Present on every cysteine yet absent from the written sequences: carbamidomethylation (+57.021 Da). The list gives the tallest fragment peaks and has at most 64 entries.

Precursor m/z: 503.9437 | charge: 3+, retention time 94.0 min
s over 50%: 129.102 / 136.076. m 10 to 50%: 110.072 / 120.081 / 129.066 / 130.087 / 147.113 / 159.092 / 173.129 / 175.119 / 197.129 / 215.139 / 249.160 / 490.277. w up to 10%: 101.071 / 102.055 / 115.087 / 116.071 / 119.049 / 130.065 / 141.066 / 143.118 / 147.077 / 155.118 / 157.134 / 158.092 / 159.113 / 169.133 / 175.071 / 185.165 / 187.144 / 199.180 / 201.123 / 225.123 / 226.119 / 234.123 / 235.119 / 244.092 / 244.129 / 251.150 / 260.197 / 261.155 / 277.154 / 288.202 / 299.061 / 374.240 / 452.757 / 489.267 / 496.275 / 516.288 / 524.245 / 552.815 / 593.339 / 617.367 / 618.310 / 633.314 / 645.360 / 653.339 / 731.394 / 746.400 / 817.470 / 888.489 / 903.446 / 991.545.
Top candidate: ELYLSSSLKDLNK
Confidence: 99%
Runners-up: none close
Molecular formula: C67H112N16O23; Monoisotopic mass: 1508.8086 Da; Precursor mass error: +0.4 ppm; Backbone bonds with an ion: 9 of 12; Source protein: Ubiquitin carboxyl-terminal hydrolase 8 (USP8, P40818); Protein positions: 10-22; Neutral mass: 1508.809 Da; Residues whose order the peaks leave open: E1-Y3, S7-L8
Ion assignments:
ion	m/z
a1	102.055
y1-18	129.102
y1-17	130.087
imm Y	136.076
y1	147.113
a2	215.139
b2-18	225.123
y2-17	244.129
y2	261.155
y3	374.240
y8(2+)	452.757
y4	489.267
y9(2+)	496.275
y10(2+)	552.815
y5	617.367
y7	817.470
y9	991.545

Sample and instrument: Sampled organism(s): Homo sapiens. Conditions of this sample: material: primary fibroblasts; treatment: untreated control; extract: cytoplasmic fraction; method: LC-MS/MS data-dependent, Q Exactive, label-free. The proteins were cleaved with trypsin. The experiment used HCD for fragmentation.